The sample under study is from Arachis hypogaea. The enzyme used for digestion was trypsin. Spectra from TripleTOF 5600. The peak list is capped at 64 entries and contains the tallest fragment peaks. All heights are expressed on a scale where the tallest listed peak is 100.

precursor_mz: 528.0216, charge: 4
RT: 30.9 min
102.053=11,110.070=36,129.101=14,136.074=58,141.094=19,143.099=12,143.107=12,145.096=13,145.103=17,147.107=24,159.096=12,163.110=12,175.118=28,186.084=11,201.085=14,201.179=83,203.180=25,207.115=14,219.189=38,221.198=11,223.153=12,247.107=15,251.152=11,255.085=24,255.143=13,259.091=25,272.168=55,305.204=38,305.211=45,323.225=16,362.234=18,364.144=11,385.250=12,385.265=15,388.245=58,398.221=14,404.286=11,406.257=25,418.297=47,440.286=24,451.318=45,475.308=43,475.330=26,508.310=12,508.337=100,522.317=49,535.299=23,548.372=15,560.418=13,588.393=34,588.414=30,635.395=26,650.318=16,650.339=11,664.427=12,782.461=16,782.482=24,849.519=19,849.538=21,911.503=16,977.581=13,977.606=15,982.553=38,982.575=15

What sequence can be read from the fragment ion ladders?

Precursor record: m/z 528.0216 | charge 4+ | neutral mass 2108.057 Da.

y ions: C-terminus first, starting mass water plus a proton (19.018):
y1 175.118: +156.100 = R
y2 272.168: +97.050 = P
y3 385.250: +113.082 = L/I
y4 522.317: +137.067 = H
y5 635.395: +113.078 = L/I
y6 782.461: +147.066 = F
y7 911.503: +129.042 = E
y8 982.553: +71.050 = A
Taking the last y ion from MH+ leaves 1126.51 = a stretch of undetermined residues

Starting from a proton (1.007), the b series reads from the N-terminus:
b1 406.257: +405.250 = T with the terminal +304.21
b2 535.299: +129.042 = E
b3 650.318: +115.019 = D

Between the cleavages of b 650.318 and y 982.553, by the precursor mass: 477.20 = a stretch of undetermined residues

What the steps support is [iTRAQ8plex]-TED[477.20]AEFLHLPR; they leave the rest open. L = Leu or Ile.

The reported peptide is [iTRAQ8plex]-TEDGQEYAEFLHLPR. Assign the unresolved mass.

GQEY weighs 477.186, for the gap of 477.20.
Total: 2108.048 Da calculated, 2108.057 Da from the precursor.

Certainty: 99%
Explained peaks: 102.053 (imm(E)), 110.070 (imm(H)), 136.074 (imm(Y)), 175.118 (y1), 255.143 (y2-NH3), 272.168 (y2), 305.211 (intact tag), 385.250 (y3), 406.257 (b1), 522.317 (y4), 535.299 (b2), 635.395 (y5), 650.318 (b3), 782.461 (y6), 911.503 (y7), 982.553 (y8)